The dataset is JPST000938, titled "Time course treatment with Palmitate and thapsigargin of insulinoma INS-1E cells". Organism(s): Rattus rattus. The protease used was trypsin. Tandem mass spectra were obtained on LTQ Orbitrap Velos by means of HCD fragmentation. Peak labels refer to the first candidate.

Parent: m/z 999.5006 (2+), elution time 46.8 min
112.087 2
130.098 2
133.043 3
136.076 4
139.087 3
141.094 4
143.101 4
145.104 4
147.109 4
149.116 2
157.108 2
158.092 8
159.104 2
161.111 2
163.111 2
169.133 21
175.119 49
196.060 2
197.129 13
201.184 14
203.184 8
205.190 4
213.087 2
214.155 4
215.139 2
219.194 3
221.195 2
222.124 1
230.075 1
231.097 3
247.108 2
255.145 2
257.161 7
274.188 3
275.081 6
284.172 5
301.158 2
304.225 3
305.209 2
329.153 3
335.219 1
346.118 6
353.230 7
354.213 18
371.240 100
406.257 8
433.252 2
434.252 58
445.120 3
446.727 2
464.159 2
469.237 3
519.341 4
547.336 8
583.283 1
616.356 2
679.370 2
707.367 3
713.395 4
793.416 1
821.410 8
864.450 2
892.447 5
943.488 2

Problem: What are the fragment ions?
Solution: 175.119 y_1 +R | 274.188 y_2 +V | 371.240 y_3 +P | 713.395 y_6 +LND | 943.488 y_8 +TE | 434.252 b_1 +(+304.21)-E | 547.336 b_2 +I | 707.367 b_3 +C(+57.02) | 821.410 b_4 +N | 892.447 b_5 +A | 157.108 y_1-H2O | 158.092 y_1-NH3 | 257.161 y_2-NH3 | 353.230 y_3-H2O | 354.213 y_3-NH3 | 469.237 y_4-NH3 | 583.283 y_5-NH3 | 406.257 a_1 | 519.341 a_2 | 679.370 a_3 | 793.416 a_4 | 864.450 a_5 | 169.133 internal PV-CO | 197.129 internal PV | 213.087 internal DP | 230.075 internal ND | 231.097 internal TE | 275.081 internal C(+57.02)N | 346.118 internal C(+57.02)NA | 112.087 Imm-R-NH3 | 133.043 Imm-C(cam) | 136.076 Imm-Y | 305.209 tag ion

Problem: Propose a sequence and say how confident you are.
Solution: (+304.21)-EIC(+57.02)NAYTELNDPVR (near certain)

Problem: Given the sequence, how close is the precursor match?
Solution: Compared with the calculated m/z (999.4988), the error amounts to +1.8 ppm.

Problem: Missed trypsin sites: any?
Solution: None were missed.

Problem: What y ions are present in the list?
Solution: y1, y2, y3, y6 and y8.

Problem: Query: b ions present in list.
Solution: b1, b2, b3, b4 and b5.